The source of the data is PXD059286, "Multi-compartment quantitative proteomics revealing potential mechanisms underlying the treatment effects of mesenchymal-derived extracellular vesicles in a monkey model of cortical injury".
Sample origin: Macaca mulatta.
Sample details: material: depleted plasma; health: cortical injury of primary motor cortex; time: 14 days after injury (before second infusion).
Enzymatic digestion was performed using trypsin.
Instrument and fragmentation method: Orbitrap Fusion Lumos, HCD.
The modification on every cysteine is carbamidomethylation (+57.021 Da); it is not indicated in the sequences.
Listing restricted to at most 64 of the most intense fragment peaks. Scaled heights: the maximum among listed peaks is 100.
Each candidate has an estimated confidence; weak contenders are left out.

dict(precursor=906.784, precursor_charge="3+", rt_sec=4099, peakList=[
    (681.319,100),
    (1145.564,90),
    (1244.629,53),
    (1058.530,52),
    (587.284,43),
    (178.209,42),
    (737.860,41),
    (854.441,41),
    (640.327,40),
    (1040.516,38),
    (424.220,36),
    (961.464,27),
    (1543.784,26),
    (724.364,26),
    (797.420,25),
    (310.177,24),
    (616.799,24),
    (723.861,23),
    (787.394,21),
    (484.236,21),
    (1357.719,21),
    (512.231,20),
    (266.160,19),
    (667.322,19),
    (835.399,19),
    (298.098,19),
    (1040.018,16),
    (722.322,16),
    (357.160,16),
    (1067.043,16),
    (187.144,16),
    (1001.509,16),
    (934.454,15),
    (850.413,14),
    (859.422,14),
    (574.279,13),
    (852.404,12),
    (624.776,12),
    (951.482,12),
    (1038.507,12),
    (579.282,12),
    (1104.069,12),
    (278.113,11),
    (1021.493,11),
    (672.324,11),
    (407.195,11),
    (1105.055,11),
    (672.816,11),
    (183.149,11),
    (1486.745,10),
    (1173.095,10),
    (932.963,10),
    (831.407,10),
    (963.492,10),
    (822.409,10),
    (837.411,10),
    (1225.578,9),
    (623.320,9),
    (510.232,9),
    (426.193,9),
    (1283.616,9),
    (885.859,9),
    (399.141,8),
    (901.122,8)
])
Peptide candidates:
#1 ITCHKPDVSHGEIVSGFGPIYNYK [firm, 99%]
PTMs: only the fixed ones
Molecular formula: C123H184N32O36S
Calculated mass: 2717.3272 Da
Bond coverage: 17 of 23
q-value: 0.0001
Ions assigned:
310.177  y2
424.220  y3
587.284  y4
797.420  y6
854.441  y7
1001.509  y8
1058.530  y9
1145.564  y10
1244.629  y11
1357.719  y12
1486.745  y13
1543.784  y14
1040.018  y19++
1104.069  y20++
512.231  b4
640.327  b5
852.404  b7
951.482  b8
1038.507  b9
616.799  b11++
681.319  b12++
737.860  b13++
787.394  b14++
859.422  b16++
932.963  b17++
961.464  b18++
407.195  y3-NH3
837.411  y7-NH3
357.160  b3-H2O
934.454  b8-NH3
1021.493  b9-NH3
579.282  b10-H2O++
822.409  b15-NH3++
850.413  b16-H2O++
187.144  a2
484.236  a4
266.160  internal-HK
278.113  internal-YN
298.098  internal-CH
426.193  internal-CHK
1040.516  y19++ M+1